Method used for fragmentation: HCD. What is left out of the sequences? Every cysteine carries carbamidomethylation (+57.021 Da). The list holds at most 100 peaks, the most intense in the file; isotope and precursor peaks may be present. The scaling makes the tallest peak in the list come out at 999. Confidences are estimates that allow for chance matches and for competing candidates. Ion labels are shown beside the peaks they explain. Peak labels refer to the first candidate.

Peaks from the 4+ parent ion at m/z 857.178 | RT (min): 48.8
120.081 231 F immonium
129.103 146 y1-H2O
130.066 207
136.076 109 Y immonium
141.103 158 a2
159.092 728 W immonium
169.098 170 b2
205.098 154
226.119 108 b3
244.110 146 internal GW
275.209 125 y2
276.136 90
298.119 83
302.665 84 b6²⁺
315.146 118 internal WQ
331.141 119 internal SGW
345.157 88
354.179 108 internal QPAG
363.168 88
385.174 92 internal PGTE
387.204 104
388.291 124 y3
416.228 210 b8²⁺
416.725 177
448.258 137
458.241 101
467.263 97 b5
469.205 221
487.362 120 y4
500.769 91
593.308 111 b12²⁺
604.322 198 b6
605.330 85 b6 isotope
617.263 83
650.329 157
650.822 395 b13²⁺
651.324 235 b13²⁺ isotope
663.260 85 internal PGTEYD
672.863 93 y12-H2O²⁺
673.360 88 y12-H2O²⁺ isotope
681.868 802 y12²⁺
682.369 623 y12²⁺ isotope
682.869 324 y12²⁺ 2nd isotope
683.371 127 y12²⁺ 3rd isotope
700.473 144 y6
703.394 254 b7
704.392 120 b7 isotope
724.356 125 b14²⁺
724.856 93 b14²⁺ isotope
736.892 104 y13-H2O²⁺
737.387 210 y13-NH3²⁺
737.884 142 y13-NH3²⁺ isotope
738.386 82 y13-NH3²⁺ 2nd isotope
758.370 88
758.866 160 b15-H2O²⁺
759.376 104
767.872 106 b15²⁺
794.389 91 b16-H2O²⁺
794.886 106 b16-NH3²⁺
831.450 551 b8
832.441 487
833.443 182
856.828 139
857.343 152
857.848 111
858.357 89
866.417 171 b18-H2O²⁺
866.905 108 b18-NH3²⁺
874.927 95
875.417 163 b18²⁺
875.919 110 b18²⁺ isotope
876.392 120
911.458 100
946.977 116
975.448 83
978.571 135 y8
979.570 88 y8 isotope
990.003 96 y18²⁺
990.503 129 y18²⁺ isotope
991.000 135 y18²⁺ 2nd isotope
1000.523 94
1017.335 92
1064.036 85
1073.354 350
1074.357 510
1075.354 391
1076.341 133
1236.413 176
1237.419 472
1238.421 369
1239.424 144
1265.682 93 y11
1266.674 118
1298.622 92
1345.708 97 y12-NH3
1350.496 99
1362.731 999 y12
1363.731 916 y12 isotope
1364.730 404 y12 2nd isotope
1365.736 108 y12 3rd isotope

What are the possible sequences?
PAGLQHVQPAGQ(+0.98)DFSASGWQPGTEYDNVVLKK
Conf.: probable
Other possibilities: PAGLQHVQ(+0.98)PAGQDFSASGWQPGTEYDNVVLKK [unlikely]
Too few site-determining ions to place the modification firmly.

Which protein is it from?
Docking protein 2 (DOK2, O60496), residues 378 to 409.

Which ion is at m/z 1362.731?
m/z 1362.731: y12, the last 12 residues (PGTEYDNVVLKK), charge 1+.

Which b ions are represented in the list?
b2, b3, b5, b6, b7, b8, b12, b13, b14, b15 and b18.